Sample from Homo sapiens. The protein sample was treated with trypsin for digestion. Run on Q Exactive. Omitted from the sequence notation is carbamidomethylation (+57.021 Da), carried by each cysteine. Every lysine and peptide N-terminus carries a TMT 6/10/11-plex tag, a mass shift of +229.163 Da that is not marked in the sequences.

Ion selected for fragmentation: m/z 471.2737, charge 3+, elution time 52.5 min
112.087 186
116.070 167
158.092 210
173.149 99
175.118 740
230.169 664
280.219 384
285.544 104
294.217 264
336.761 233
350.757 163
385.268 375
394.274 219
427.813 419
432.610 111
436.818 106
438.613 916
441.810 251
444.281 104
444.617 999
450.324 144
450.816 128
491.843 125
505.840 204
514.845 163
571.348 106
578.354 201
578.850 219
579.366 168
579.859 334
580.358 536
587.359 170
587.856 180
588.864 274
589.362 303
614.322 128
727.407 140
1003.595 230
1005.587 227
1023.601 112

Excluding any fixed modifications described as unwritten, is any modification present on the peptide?
Yes. Present: phosphorylation on S3.

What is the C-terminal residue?
Arginine [R].

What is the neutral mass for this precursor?
1410.799 Da, obtained as 3 × (m/z − 1.00728).

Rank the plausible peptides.
KLS[Phospho]LQER
How sure: highly likely

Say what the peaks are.
112.087 immonium R-NH3 | 158.092 y1-NH3 | 175.118 y1 | 230.169 tag ion | 294.217 b1++ | 350.757 b2++ | 385.268 b3-H3PO4++ | 438.613 precursor-H3PO4+++ | 441.810 b4-H3PO4++ | 505.840 b5-H3PO4++ | 614.322 y5-H3PO4 | 727.407 y6-H3PO4